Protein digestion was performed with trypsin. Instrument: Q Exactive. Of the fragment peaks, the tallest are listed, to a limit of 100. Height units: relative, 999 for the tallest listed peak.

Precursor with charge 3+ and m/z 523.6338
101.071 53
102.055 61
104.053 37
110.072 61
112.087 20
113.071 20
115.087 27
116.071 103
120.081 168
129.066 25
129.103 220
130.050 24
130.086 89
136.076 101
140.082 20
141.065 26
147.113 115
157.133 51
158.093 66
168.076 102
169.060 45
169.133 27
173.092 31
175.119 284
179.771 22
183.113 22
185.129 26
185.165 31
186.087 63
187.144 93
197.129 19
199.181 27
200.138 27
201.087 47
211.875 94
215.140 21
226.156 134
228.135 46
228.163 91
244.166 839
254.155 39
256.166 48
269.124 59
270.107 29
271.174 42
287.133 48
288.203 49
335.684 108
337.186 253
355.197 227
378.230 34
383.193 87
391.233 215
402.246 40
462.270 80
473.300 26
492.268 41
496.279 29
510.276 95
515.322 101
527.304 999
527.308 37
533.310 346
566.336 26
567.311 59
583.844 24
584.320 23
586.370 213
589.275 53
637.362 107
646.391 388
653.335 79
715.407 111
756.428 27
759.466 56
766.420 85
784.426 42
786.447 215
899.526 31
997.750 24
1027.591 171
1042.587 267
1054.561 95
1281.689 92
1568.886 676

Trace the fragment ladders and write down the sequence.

At charge 3+, a precursor m/z of 523.6338 gives a neutral mass of 1567.880 Da.

Reading from the C-terminal end, the y series starts at water plus a proton (19.018):
y1 175.119: +156.101 = R
y2 288.203: +113.084 = L/I
y3 402.246: +114.043 = N
y4 515.322: +113.076 = L/I
y5 586.370: +71.048 = A
y6 715.407: +129.037 = E
y7 786.447: +71.040 = A
y8 899.526: +113.079 = L/I
y9 1042.587: +143.061 = E(+14.02)
From the final y ion to the full peptide (MH+): 526.30 = residues not identified by this step

b ladder as read from the N-terminus, with a proton (1.007) as the base:
b? 527.304: +526.297 = residues not identified by this step
b? 1054.561: +527.257 = residues not identified by this step
b? 1281.689: +227.128 = a gap consistent with A + R, or L/I + N, or Q + V
From the final b ion to the whole peptide (MH+ minus water): 269.19 = a gap consistent with L/I + R

Combined: <gap 526.297>E[+14.0157]LAEALNLR. These steps give only the mass of each gap. Any L could be I.

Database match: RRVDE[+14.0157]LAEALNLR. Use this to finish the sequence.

Gap 526.297 -> RRVD (526.298)
Its calculated mass is 1567.879 Da, and the precursor gives 1567.880.

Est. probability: 0.90
Fragment matches:
175.12	y1
288.20	y2
402.25	y3
515.32	y4
586.37	y5
715.41	y6
786.45	y7
899.53	y8
1042.59	y9
527.30	b4
335.68	b5++
492.27	b8++
1054.56	b9
584.32	b10++
1281.69	b11
158.09	y1-NH3
271.17	y2-NH3
510.28	b4-NH3
653.34	b5-NH3
766.42	b6-NH3
1568.89	parent
102.06	immonium E
112.09	immonium R-NH3